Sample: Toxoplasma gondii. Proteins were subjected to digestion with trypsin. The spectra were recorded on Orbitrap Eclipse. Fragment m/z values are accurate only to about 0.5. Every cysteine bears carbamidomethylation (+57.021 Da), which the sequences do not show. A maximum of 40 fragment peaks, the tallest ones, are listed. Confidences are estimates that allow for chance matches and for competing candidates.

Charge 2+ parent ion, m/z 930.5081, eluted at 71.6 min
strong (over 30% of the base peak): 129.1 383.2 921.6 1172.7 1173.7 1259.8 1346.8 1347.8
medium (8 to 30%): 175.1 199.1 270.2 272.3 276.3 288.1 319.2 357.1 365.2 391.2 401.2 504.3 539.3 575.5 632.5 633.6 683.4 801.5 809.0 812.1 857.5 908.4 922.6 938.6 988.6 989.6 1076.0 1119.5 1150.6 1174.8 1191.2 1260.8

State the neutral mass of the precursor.
1859.002 Da, i.e. (m/z − 1.00728) × 2.

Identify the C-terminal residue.
R (arginine).

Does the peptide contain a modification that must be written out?
No reportable modification.

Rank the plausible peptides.
LISSLSSPSPSTALSLSGR (confidence 0.99)

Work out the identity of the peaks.
175.1 -> y1, 199.1 -> a2, 319.2 -> y3, 383.2 -> b4-18, 401.2 -> b4, 632.5 -> y6, 921.6 -> p-18^2+, 988.6 -> y10, 989.6 -> y10 iso1, 1172.7 -> y12, 1173.7 -> y12 iso1, 1259.8 -> y13, 1260.8 -> y13 iso1, 1346.8 -> y14, 1347.8 -> y14 iso1